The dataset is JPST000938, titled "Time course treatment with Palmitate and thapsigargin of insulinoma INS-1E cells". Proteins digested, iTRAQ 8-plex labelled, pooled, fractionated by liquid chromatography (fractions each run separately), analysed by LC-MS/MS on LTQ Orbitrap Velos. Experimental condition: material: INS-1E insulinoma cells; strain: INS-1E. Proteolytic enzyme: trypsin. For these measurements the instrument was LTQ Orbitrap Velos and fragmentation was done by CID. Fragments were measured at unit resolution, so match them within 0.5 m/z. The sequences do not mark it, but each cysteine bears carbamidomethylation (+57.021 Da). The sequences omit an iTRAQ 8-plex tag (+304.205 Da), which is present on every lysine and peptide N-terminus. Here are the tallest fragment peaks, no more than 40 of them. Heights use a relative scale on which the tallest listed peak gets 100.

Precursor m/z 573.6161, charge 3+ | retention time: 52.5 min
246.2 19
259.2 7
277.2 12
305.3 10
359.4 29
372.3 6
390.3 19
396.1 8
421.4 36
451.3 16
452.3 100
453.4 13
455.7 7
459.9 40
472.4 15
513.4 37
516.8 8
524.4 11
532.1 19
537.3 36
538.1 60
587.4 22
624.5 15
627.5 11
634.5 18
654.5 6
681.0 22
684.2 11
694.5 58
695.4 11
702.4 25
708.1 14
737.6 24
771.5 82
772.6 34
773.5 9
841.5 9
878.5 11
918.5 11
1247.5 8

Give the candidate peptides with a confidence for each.
FLEM[+31.9898]CDDLLAR (prob. 90%)

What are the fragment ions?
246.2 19 y2+
259.2 7 n/a
277.2 12 n/a
305.3 10 n/a
359.4 29 y3+
372.3 6 n/a
390.3 19 n/a
396.1 8 n/a
421.4 36 n/a
451.3 16 n/a
452.3 100 b1+
453.4 13 b1+ isotope
455.7 7 n/a
459.9 40 n/a
472.4 15 y4+
513.4 37 y8++
516.8 8 n/a
524.4 11 n/a
532.1 19 n/a
537.3 36 a2+
538.1 60 n/a
587.4 22 y5+
624.5 15 b7++
627.5 11 n/a
634.5 18 y10++
654.5 6 n/a
681.0 22 b8++
684.2 11 n/a
694.5 58 b3+
695.4 11 b3+ isotope
702.4 25 y6+
708.1 14 n/a
737.6 24 b9++
771.5 82 n/a
772.6 34 n/a
773.5 9 n/a
841.5 9 n/a
878.5 11 n/a
918.5 11 n/a
1247.5 8 b7+

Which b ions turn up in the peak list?
b1, b3, b7, b8 and b9.

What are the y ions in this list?
y2, y3, y4, y5, y6, y8 and y10.

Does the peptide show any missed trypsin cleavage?
It has none.

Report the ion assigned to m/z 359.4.
Ion: y3+. m/z: 359.4. Corresponds to the last 3 residues (LAR), charge 1+.